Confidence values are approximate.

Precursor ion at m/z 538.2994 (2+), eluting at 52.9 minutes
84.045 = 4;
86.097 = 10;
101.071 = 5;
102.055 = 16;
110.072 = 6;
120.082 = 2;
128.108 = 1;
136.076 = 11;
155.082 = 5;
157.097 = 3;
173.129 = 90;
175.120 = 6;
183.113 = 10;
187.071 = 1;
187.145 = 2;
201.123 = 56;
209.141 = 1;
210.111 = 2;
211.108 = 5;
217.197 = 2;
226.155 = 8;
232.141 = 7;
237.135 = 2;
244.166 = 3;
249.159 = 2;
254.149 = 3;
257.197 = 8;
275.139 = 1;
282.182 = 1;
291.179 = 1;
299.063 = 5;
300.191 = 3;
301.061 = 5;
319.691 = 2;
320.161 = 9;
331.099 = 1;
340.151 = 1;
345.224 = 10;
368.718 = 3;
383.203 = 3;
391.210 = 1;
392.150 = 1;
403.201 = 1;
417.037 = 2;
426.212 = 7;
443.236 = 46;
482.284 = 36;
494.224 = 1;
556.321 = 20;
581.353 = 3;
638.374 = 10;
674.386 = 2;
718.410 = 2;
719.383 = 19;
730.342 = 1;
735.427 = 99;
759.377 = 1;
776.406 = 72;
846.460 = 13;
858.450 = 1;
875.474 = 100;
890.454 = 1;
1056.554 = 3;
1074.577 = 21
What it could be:
#1 TVVGYLPNGR (confidence 99%)
Modifications: none | Theoretical neutral mass: 1074.5822 Da | Cleavages seen: 7 of 9 | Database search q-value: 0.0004 | Source protein: Glycerol-3-phosphate acyltransferase 4 (GPAT4, Q86UL3) | Position in protein: 195-204 | Neutral mass: 1074.584 Da | Residues whose order the peaks leave open: T1-V2, P7-N8
Fragment annotation:
| m/z | ion |
|---|---|
| 86.10 | Imm-L/I |
| 136.08 | Imm-Y |
| 157.10 | internal-VG |
| 173.13 | a2 |
| 175.12 | y1 |
| 183.11 | b2-H2O |
| 201.12 | b2 |
| 232.14 | y2 |
| 282.18 | b3-H2O |
| 300.19 | b3 |
| 320.16 | internal-VGY |
| 426.21 | y4-NH3 |
| 443.24 | y4 |
| 556.32 | y5 |
| 719.38 | y6 |
| 759.38 | y7-NH3 |
| 776.41 | y7 |
| 858.45 | y8-NH3 |
| 875.47 | y8 |

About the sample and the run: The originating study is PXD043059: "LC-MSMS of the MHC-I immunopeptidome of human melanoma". Sample species: Homo sapiens. Sample details: extract: MHC class I immunoprecipitated peptides. Peptides analyzed as is, no protease digest. The data come from orbitrap.